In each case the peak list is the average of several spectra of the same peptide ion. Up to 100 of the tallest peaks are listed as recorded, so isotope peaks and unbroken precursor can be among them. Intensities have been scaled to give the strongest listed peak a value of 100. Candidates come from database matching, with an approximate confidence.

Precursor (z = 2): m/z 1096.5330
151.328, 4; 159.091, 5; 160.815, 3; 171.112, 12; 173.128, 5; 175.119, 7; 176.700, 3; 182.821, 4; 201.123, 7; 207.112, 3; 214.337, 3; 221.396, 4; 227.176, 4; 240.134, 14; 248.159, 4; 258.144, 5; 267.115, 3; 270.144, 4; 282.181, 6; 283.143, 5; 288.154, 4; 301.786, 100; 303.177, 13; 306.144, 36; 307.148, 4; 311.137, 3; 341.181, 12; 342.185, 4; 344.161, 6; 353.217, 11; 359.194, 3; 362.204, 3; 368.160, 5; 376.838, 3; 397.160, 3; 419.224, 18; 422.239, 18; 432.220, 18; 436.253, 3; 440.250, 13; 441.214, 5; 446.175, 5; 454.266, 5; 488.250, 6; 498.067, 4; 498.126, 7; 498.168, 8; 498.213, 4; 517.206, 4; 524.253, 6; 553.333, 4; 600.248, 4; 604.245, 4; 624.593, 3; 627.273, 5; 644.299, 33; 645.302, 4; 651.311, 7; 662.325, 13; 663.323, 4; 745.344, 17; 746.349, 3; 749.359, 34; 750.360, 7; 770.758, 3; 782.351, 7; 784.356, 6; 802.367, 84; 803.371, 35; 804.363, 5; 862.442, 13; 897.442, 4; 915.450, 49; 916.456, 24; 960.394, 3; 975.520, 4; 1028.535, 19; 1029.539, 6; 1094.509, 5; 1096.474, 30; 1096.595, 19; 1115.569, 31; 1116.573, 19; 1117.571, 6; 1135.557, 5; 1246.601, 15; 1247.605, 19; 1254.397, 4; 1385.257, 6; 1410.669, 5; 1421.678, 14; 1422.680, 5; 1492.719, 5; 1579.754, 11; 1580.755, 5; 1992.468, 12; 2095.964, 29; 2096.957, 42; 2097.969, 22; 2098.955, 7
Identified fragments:
- 159.091: imm. W
- 248.159: y2
- 362.204: y3
- 419.224: y4
- 662.325: y6
- 663.323: y6 isotope
- 749.359: y7
- 750.360: y7 isotope
- 862.442: y8
- 975.520: y9
- 1135.557: y10
- 1246.601: y11-H2O
- 1247.605: y11-H2O isotope
Top hit: LPRSCAAAGTEC[Carbamidomethyl]LISGWGNTK
Reliability: very likely, 90%
Alternatives: none
Bond coverage: 8 of 20
Stretches of unproven order: L1-E11, G16-W17, T20-K21

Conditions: Taxon: Escherichia coli. Fragmentation was carried out by HCD.